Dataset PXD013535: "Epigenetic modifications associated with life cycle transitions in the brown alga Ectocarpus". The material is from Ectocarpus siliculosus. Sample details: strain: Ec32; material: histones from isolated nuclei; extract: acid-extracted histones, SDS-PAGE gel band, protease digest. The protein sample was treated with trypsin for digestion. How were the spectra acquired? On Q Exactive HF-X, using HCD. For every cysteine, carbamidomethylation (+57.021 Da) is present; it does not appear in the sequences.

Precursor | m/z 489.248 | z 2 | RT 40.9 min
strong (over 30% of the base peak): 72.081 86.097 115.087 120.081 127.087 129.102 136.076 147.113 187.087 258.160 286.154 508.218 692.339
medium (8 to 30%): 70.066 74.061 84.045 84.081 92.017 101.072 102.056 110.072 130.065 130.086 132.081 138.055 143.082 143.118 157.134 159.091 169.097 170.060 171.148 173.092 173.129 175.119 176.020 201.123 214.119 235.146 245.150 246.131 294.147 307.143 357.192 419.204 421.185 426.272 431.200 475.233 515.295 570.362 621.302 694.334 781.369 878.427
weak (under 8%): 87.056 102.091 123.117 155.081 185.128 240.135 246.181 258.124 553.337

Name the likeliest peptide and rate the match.
VWALSNCK (confidence 99%)

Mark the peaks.
72.081 [imm V]; 84.081 [imm K-NH3]; 86.097 [imm L/I]; 87.056 [imm N]; 129.102 [y1-H2O]; 130.086 [y1-NH3]; 147.113 [y1]; 159.091 [imm W]; 258.160 [a2]; 286.154 [b2]; 307.143 [y2]; 357.192 [b3]; 421.185 [y3]; 431.200 [y7-NH3^2]; 508.218 [y4]; 621.302 [y5]; 692.339 [y6]; 878.427 [y7]